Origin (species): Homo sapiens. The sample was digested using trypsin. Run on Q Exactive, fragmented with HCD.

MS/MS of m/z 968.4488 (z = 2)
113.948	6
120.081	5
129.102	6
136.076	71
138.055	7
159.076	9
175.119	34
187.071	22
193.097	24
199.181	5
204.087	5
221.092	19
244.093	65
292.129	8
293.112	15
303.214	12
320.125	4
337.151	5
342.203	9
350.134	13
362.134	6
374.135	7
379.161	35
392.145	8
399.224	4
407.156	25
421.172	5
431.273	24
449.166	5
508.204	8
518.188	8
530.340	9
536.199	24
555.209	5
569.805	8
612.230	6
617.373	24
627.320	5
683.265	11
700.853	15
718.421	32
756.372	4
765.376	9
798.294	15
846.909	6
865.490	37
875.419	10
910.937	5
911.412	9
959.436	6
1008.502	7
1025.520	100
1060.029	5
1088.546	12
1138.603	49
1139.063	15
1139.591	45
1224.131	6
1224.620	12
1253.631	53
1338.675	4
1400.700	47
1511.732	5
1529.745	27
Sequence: DAGYEFDIC(cam)FTSVQKR - 99%
Mods: carbamidomethylation on C9 | Elemental formula: C85H126N22O28S | Precursor mass error: -0.1 ppm | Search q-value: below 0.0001 | Protein match: Phosphoglycerate mutase 1 (PGAM1, P18669) | Position in protein: 47-62 | Observed mass: 1934.883 Da | Order not shown by the fragments: none
Fragment ions: {"120.081": "Imm-F", "136.076": "Imm-Y", "159.076": "a_2", "175.119": "y_1", "187.071": "b_2", "193.097": "internal GY-CO", "221.092": "internal GY", "244.093": "b_3", "292.129": "internal AGY", "293.112": "internal YE", "303.214": "y_2", "350.134": "internal GYE", "374.135": "internal EFD-H2O", "379.161": "a_4", "392.145": "internal EFD", "407.156": "b_4", "421.172": "internal AGYE", "431.273": "y_3", "508.204": "a_5", "518.188": "b_5-H2O", "530.340": "y_4", "536.199": "b_5", "555.209": "internal YEFD", "569.805": "y_9(2+)", "617.373": "y_5", "627.320": "y_10(2+)", "683.265": "b_6", "700.853": "y_11(2+)", "718.421": "y_6", "756.372": "y_12-H2O(2+)", "765.376": "y_12(2+)", "798.294": "b_7", "846.909": "y_13(2+)", "865.490": "y_7", "875.419": "y_14(2+)", "910.937": "y_15(2+)", "959.436": "precursor-H2O(2+)", "1008.502": "y_8-NH3", "1025.520": "y_8", "1138.603": "y_9", "1253.631": "y_10", "1400.700": "y_11", "1511.732": "y_12-H2O", "1529.745": "y_12"}